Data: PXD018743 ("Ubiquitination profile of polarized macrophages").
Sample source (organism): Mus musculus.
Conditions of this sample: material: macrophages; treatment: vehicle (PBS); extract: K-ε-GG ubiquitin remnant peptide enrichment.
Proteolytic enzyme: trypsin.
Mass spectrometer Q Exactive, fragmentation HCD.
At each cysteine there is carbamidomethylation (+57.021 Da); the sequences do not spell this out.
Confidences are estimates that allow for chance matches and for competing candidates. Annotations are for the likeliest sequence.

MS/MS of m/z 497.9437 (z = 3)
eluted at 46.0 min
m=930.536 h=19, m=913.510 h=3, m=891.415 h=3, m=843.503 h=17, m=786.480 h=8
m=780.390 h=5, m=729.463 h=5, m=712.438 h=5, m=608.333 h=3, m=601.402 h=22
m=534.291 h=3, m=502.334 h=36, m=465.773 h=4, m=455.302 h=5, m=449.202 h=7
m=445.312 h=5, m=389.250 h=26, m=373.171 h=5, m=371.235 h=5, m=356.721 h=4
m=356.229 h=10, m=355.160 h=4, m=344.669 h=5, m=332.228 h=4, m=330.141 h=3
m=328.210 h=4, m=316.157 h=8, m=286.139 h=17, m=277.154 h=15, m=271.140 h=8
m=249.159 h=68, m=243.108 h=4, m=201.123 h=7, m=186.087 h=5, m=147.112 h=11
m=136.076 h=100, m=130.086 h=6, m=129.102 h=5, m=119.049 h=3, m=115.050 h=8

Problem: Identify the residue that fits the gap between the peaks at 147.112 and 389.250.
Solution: The interval measures 242.138 and matches lysine (K) with a diglycine remnant of ubiquitin, residue mass 242.138.

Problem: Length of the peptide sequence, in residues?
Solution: The peptide is 13 residues long.

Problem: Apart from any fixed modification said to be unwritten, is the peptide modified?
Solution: Affirmative: a diglycine remnant of ubiquitin on K12.

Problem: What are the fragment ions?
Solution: internal GG at 115.050, y1-H2O at 129.102, y1-NH3 at 130.086, imm. Y at 136.076, y1 at 147.112, internal GQ at 186.087, internal LS at 201.123, internal GGQ at 243.108, a2 at 249.159, b2 at 277.154, internal LGD at 286.139, internal SGGQ at 330.141, internal LK[GG] at 356.229, y5-NH3++ at 356.721, internal GDLS at 373.171, y2 at 389.250, b4 at 449.202, y8++ at 465.773, y3 at 502.334, y4 at 601.402, y11++ at 608.333, y5-NH3 at 712.438, y5 at 729.463, y6 at 786.480, y7 at 843.503, b9 at 891.415, y8-NH3 at 913.510, y8 at 930.536

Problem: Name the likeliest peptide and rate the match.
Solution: YLGDLSGGQVLK[GG]K, 99%

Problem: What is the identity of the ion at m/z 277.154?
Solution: That's b2 at m/z 277.154, in other words the first 2 residues (YL), charge 1+.

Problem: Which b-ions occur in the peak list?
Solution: b2, b4 and b9.